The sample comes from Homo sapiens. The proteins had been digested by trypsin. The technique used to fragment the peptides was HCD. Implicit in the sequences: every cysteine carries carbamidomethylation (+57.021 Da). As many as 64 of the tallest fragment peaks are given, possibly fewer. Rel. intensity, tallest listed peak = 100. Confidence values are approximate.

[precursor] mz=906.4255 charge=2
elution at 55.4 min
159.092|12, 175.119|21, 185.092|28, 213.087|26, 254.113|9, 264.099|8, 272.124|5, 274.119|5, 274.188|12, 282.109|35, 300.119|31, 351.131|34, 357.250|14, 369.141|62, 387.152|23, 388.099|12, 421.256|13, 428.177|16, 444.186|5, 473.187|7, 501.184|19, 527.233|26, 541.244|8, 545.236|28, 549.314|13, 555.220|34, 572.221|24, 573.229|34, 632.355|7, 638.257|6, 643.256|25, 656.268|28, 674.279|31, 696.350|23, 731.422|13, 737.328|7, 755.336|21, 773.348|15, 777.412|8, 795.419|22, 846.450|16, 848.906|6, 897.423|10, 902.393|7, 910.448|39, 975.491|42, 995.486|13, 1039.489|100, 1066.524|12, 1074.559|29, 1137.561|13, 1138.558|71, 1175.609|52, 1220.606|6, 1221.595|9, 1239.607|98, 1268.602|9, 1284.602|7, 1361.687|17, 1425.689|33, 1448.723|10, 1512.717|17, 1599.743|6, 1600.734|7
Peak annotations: 175.119 [y1] | 274.188 [y2] | 421.256 [y3] | 549.314 [y4] | 696.350 [y5] | 795.419 [y6] | 910.448 [y7] | 1039.489 [y8] | 1138.558 [y9] | 1239.607 [y10] | 1425.689 [y11] | 1512.717 [y12] | 1599.743 [y13] | 848.906 [y14 2+] | 213.087 [b2] | 300.119 [b3] | 387.152 [b4] | 573.229 [b5] | 674.279 [b6] | 773.348 [b7] | 902.393 [b8] | 632.355 [y5-CH4SO] | 731.422 [y6-CH4SO] | 846.450 [y7-CH4SO] | 975.491 [y8-CH4SO] | 1074.559 [y9-CH4SO] | 1175.609 [y10-CH4SO] | 1221.595 [y10-H2O] | 1361.687 [y11-CH4SO] | 1448.723 [y12-CH4SO] | 282.109 [b3-H2O] | 369.141 [b4-H2O] | 555.220 [b5-H2O] | 656.268 [b6-H2O] | 755.336 [b7-H2O] | 185.092 [a2] | 272.124 [a3] | 545.236 [a5] | 274.119 [int SW] | 159.092 [imm W] | 1600.734 [y13 iso1]
Suggested sequence: DPSSWTVEDVM(ox)QFVR (very strong, 99%)
Monoisotopic mass: 1810.8196 Da | Precursor error: +9.3 ppm | Source protein: Polycomb protein SCMH1 (SCMH1, Q96GD3) | Position in protein: 589-603 | Protein's organism: Homo sapiens | Measured neutral mass: 1810.836 Da